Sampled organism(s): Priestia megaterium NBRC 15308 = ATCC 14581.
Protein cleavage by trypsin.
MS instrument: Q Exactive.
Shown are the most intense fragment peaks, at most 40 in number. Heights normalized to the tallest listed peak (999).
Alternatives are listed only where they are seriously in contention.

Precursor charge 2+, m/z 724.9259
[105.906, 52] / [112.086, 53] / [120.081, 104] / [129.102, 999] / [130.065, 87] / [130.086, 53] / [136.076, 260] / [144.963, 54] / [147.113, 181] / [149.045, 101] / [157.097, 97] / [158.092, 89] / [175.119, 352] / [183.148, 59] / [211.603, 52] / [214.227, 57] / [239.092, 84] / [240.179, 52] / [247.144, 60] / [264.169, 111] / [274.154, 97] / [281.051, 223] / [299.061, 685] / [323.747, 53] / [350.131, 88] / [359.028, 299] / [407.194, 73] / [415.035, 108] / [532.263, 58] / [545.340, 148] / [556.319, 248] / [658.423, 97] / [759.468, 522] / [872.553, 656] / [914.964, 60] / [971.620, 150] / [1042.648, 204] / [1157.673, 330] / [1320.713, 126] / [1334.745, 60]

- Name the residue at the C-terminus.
  Arginine, written R.

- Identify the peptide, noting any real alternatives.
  {"KYDAVITLGTVIR": "almost certain"}

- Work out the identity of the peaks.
  y1 = 175.12, y5 = 545.34, y6 = 658.42, y7 = 759.47, y8 = 872.55, y9 = 971.62, y10 = 1042.65, y11 = 1157.67, b3 = 407.19, y1-NH3 = 158.09, b2-H2O = 274.15, a2 = 264.17, int. YDA = 350.13, imm(R-NH3) = 112.09, imm(Y) = 136.08

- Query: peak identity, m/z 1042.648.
  Peak at m/z 1042.648, assigned y10: the last 10 residues (AVITLGTVIR), charge 1+.

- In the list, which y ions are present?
  y1, y5, y6, y7, y8, y9, y10 and y11.